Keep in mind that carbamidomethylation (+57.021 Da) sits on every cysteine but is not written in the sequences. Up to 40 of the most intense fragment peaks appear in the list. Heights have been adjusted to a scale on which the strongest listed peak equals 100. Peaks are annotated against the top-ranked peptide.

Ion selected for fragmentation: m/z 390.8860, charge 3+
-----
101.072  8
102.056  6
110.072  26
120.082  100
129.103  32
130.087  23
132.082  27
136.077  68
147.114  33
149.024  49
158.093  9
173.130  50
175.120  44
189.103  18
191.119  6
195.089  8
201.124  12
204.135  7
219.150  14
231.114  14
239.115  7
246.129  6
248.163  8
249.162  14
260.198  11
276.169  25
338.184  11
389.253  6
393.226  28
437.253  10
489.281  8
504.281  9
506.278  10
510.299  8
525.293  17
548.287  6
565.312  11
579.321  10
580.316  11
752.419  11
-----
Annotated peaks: 175.120 -> y1, 525.293 -> y5, 752.419 -> y8, 158.093 -> y1-NH3, 219.150 -> a2, 110.072 -> imm(H), 120.082 -> imm(F)
Plausible peptides:
1) VFATGGLGGVHR (prob. 0.70)
Observed mass: 1169.636 Da

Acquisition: Species of origin: Candida albicans. Isolated mitochondria; filter-aided sample preparation with trypsin digestion on 30 kDa spin filters; LC-MS/MS on an LTQ Orbitrap Elite. The sample: material: isolated mitochondria; extract: FASP trypsin digest. The proteins were cleaved with trypsin. Tandem mass spectra were obtained on LTQ Orbitrap Elite by means of HCD fragmentation.